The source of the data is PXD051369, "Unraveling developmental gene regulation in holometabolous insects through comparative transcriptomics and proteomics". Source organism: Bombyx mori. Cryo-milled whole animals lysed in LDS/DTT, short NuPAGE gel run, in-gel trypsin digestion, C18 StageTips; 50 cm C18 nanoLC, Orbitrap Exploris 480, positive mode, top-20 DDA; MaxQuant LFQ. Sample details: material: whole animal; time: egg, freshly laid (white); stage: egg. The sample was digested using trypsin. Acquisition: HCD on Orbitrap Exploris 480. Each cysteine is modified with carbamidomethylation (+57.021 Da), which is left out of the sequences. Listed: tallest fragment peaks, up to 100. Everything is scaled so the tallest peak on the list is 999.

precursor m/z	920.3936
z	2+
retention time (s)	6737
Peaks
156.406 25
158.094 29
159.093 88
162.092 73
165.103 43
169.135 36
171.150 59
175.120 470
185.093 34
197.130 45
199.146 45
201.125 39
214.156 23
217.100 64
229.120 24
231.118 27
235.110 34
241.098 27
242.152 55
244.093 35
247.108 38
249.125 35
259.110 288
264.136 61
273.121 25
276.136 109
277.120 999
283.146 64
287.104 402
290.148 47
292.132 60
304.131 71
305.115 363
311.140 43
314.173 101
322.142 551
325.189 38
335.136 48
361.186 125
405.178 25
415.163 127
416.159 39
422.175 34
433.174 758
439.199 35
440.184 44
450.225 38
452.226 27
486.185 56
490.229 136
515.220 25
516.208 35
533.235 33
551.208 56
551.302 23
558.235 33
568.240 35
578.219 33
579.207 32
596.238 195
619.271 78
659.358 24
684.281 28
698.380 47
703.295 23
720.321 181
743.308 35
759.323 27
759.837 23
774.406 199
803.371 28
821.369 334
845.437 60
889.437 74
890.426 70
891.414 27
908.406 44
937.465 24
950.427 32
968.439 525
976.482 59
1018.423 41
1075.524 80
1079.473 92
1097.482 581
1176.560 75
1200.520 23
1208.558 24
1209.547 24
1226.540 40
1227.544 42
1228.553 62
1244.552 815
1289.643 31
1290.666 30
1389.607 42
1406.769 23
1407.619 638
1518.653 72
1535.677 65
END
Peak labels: 175.120 -> y1, 290.148 -> y2, 361.186 -> y3, 490.229 -> y4, 619.271 -> y5, 720.321 -> y6, 821.369 -> y7, 968.439 -> y8, 1097.482 -> y9, 1244.552 -> y10, 1407.619 -> y11, 1535.677 -> y12, 305.115 -> b2, 433.174 -> b3, 596.238 -> b4, 743.308 -> b5, 158.094 -> y1-NH3, 273.121 -> y2-NH3, 703.295 -> y6-NH3, 950.427 -> y8-H2O, 1079.473 -> y9-H2O, 1226.540 -> y10-H2O, 1389.607 -> y11-H2O, 1518.653 -> y12-NH3, 287.104 -> b2-H2O, 415.163 -> b3-H2O, 579.207 -> b4-NH3, 277.120 -> a2, 405.178 -> a3, 568.240 -> a4, 249.125 -> internal FT, 264.136 -> internal QY-CO, 276.136 -> internal FQ, 283.146 -> internal YF-CO, 292.132 -> internal QY, 311.140 -> internal YF, 422.175 -> internal YFE-H2O, 439.199 -> internal FQY, 440.184 -> internal YFE, 1227.544 -> y10-H2O M+1, 1228.553 -> y10-H2O M+2
Candidate: (ac)-DFQYFEFTTEEADR - moderate
Neutral mass: 1838.773 Da